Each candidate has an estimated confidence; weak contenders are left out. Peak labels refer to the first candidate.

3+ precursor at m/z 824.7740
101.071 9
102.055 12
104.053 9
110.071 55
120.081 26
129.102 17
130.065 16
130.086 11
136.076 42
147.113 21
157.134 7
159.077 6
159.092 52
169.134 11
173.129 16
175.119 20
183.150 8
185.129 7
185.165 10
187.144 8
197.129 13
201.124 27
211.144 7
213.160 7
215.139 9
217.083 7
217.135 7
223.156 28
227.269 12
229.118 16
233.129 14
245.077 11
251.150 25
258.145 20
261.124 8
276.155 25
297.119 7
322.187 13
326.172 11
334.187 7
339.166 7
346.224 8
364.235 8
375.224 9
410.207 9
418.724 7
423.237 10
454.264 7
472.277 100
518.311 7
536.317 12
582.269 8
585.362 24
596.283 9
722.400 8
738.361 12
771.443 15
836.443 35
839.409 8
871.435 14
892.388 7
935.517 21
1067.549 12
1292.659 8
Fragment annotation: 101.071 imm. Q, 102.055 imm. E, 110.071 imm. H, 129.102 y1-H2O, 130.086 y1-NH3, 147.113 y1, 157.134 a2, 159.092 imm. W, 169.134 int PV-CO, 183.150 int LP-CO, 185.129 b2, 185.165 int VL-CO, 187.144 int TL-CO, 197.129 int PV, 201.124 int LD-CO, 211.144 int LP, 213.160 int VL, 215.139 int TL, 217.083 int DE-CO, 223.156 int IH-CO, 229.118 int LD, 245.077 int DE, 251.150 int IH, 258.145 y2-H2O, 276.155 y2, 297.119 int D[Dehydrated]QA, 322.187 b3, 326.172 int PVE, 339.166 int LD[Dehydrated]Q, 375.224 y3, 410.207 b7-NH3^2+, 418.724 b7^2+, 423.237 b4, 454.264 y4-H2O, 472.277 y4, 518.311 b5-H2O, 536.317 b5, 585.362 y5, 722.400 b6, 771.443 y6, 836.443 b7, 935.517 b8, 1067.549 y9, 1292.659 b11
Ranked matches: {"AIHTLWNVLDELD[Dehydrated]QAWLPVEK": "85%"}
Chemical formula: C116H174N28O32
Explained intensity: 74%
Cleavages seen: 15 of 20
Measured neutral mass: 2471.300 Da
Order not shown by the fragments: A1-I2, L9-E11, D13-A15

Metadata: The proteins underwent trypsin digestion. Tandem mass spectra were obtained by HCD.